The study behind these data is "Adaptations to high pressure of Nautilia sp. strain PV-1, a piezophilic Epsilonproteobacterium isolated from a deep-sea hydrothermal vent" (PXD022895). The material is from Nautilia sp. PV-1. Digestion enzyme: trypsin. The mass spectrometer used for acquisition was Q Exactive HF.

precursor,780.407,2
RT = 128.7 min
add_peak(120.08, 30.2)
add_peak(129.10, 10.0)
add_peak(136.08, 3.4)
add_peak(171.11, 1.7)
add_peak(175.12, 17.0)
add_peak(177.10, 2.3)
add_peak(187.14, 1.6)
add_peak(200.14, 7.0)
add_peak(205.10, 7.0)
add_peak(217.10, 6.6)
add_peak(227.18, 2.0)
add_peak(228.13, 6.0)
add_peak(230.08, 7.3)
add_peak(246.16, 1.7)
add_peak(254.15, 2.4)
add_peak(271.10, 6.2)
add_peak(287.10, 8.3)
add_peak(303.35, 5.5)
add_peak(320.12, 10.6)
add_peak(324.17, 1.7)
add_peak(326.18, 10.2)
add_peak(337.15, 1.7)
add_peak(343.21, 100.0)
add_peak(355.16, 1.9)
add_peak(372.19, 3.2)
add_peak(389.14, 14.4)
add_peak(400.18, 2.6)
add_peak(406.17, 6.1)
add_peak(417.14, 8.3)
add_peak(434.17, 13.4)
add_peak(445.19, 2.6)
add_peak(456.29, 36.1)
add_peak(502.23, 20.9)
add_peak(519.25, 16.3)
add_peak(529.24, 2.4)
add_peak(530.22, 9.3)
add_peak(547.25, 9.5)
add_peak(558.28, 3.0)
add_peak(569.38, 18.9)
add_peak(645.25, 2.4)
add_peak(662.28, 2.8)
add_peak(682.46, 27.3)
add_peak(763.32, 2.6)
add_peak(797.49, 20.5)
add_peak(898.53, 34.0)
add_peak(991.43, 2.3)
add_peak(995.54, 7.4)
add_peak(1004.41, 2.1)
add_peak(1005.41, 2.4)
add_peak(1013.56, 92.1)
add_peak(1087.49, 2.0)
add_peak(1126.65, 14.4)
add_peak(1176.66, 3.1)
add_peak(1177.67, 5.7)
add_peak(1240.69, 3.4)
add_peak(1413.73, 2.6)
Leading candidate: FGDNIDTDLIIPAR
Match confidence: very strong, 99%
Molecular formula: C69H110N18O23 | Matched intensity: 85% | Measured neutral mass: 1558.799 Da | Stretches of unproven order: F1-G2
Peak identities: immonium F 120.08, y1 175.12, a2 177.10, NI-CO internal 200.14, b2 205.10, LI internal 227.18, NI internal 228.13, DN internal 230.08, y2 246.16, GDN internal 287.10, b3 320.12, y3-NH3 326.18, y3 343.21, GDNI internal 400.18, a4 406.17, b4-NH3 417.14, b4 434.17, IDTD internal 445.19, y4 456.29, a5 519.25, b5-H2O 529.24, b5-NH3 530.22, b5 547.25, y5 569.38, b6-NH3 645.25, b6 662.28, y6 682.46, b7 763.32, y7 797.49, y8 898.53, b9 991.43, y9-H2O 995.54, y9 1013.56, b10-NH3 1087.49, y10 1126.65, y11 1240.69